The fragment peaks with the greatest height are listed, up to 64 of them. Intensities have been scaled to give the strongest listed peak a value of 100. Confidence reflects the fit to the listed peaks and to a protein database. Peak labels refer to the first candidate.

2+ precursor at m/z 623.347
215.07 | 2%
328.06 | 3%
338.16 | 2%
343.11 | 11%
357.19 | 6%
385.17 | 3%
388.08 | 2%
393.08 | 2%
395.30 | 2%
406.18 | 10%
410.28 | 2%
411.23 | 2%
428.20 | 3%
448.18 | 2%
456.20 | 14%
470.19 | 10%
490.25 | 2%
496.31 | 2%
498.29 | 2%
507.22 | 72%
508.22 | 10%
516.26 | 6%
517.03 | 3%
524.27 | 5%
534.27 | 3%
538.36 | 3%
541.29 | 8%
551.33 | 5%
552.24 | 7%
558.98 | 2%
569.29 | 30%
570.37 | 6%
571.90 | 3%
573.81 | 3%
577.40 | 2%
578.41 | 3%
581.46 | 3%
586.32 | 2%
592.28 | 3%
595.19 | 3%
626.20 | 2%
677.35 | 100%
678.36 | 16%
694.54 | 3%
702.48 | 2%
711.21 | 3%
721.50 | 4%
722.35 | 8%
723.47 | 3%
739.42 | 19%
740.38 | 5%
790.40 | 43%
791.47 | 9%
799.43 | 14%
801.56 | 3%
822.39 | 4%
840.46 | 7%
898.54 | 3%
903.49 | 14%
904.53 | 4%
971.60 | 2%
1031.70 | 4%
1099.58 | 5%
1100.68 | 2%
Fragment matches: 406.18 = y3, 507.22 = y4, 677.35 = y6, 790.40 = y7, 903.49 = y8, 1031.70 = y9, 516.26 = y9^2, 573.81 = y10^2, 215.07 = b2, 343.11 = b3, 456.20 = b4, 569.29 = b5, 739.42 = b7, 840.46 = b8, 1099.58 = b10, 388.08 = y3-18, 551.33 = b5-18, 552.24 = b5-17, 721.50 = b7-18, 722.35 = b7-17, 822.39 = b8-18, 428.20 = a4, 541.29 = a5, 508.22 = y4 13C, 570.37 = b5 13C, 678.36 = y6 13C, 723.47 = b7-17 13C, 740.38 = b7 13C, 791.47 = y7 13C, 904.53 = y8 13C, 1100.68 = b10 13C
Candidates, best first:
* VDQLLGITMQK, probability 0.99
Modified residues: none
Formula: C54H96N14O17S
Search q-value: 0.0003
Protein: Chromosome partition protein Smc (p115, Q5ZZM9)
Position in protein: 946-956
Species: Mesomycoplasma hyopneumoniae
Observed mass: 1244.679 Da
Order taken from the database: G6-I7, M9-Q10

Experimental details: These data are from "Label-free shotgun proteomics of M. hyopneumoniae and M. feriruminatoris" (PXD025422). Species listed for the study: Mesomycoplasma hyopneumoniae 232 and Mycoplasma feriruminatoris. Experimental condition: strain: 232; material: cells; medium: Hayflick medium without glucose with 0.5% sodium pyruvate; time: 48 h growth. Digestion: trypsin. MS2 spectra: CID, acquired on LTQ Orbitrap Velos. Fragment tolerance: 0.5 m/z.